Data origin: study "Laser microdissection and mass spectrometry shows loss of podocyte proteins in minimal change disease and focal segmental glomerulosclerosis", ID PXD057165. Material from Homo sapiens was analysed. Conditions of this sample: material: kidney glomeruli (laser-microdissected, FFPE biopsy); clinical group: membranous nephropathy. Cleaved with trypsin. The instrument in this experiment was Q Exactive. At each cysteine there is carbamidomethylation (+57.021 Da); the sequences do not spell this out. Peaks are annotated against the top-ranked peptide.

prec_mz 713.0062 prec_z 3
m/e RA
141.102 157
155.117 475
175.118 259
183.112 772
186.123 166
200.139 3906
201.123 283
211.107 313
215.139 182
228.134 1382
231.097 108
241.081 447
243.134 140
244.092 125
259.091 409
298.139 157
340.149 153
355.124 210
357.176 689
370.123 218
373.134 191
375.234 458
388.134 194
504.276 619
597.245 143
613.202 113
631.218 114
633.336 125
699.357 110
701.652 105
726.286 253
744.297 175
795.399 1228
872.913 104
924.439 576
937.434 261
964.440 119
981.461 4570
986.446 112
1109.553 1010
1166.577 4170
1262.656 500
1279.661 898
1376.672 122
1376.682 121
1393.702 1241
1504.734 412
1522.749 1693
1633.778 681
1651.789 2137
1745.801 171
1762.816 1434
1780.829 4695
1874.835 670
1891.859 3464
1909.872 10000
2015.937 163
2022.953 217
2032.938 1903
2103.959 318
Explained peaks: y1 +R = 175.118, y3 +SL = 375.234, y4 +E = 504.276, y6 +YQ = 795.399, y7 +E = 924.439, y8 +G = 981.461, y9 +K = 1109.553, y10 +G = 1166.577, y11 +L = 1279.661, y12 +N = 1393.702, y13 +E = 1522.749, y14 +E = 1651.789, y15 +E = 1780.829, y16 +E = 1909.872, y17 +L = 2022.953, b2 +NL = 228.134, b3 +E = 357.176, b6 +EEE = 744.297, y8-NH3 = 964.440, y12-NH3 = 1376.682, y13-H2O = 1504.734, y14-H2O = 1633.778, y15-H2O = 1762.816, y16-H2O = 1891.859, b2-NH3 = 211.107, b3-NH3 = 340.149, b5-H2O = 597.245, b6-H2O = 726.286, a2 = 200.139, internal-SL-H2O = 183.112, internal-GK = 186.123, internal-SL = 201.123, internal-LE-CO = 215.139, internal-EE-CO = 231.097, internal-EE-H2O = 241.081, internal-LE = 243.134, internal-EN = 244.092, internal-EE = 259.091, internal-EEN-H2O = 355.124, internal-EEE-H2O = 370.123, internal-EEN = 373.134, internal-EEE = 388.134
Possible identities:
1. NLEEEENLGKGEYQESLR (secure)
Modifications: none
Theoretical neutral mass: 2135.9971 Da
Error: -0.2 ppm
Share of listed intensity explained: 90%
Protein match: Nestin (NES, P48681)
Organism: Homo sapiens
Order not shown by the fragments: Y13-Q14, S16-L17